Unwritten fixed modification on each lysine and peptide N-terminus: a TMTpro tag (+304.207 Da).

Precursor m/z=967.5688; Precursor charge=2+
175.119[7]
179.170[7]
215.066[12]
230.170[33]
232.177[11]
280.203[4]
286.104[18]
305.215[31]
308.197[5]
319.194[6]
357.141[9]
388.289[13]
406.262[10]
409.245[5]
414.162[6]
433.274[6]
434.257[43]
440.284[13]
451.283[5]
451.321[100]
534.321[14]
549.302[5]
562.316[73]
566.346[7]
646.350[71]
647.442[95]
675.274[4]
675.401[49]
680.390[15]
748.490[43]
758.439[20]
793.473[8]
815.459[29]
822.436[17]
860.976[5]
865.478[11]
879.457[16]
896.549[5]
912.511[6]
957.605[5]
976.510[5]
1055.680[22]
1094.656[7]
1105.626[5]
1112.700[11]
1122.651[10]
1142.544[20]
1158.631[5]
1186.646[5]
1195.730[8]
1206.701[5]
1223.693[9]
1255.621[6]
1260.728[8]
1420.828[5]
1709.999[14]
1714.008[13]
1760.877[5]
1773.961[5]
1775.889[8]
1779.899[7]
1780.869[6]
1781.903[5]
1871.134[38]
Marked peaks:
ion	m/z
y1 +K	451.321
y3 +PV	647.442
y4 +T	748.490
y7 +PPI	1055.680
y8 +G	1112.700
b1 +E	434.257
b2 +Q	562.316
b3 +I	675.401
b4 +M[Oxidation]	822.436
b5 +G	879.457
b6 +P	976.510
b8 +PI	1186.646
y9-CH4SO	1195.730
b4-CH4SO	758.439
b5-CH4SO	815.459
b6-CH4SO	912.511
b8-CH4SO	1122.651
b9-CH4SO	1223.693
a1	406.262
a2	534.321
internal PPI	308.197
internal PPIT	409.245
cleaved tag	305.215
Interpretation: EQIM[Oxidation]GPPITPVK
Est. probability: 0.99
Modifications: oxidation on M4; Calculated mass: 1933.1204 Da; Error: +1.4 ppm; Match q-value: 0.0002; Organism: Mus musculus

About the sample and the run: The sample derives from Mus musculus. Sample details: strain: C57BL/6J; genotype: wild type; mixed in run: ages 6, 15, 24 and 30 months. Protein digestion was performed with trypsin. The instrument was Orbitrap Fusion Lumos.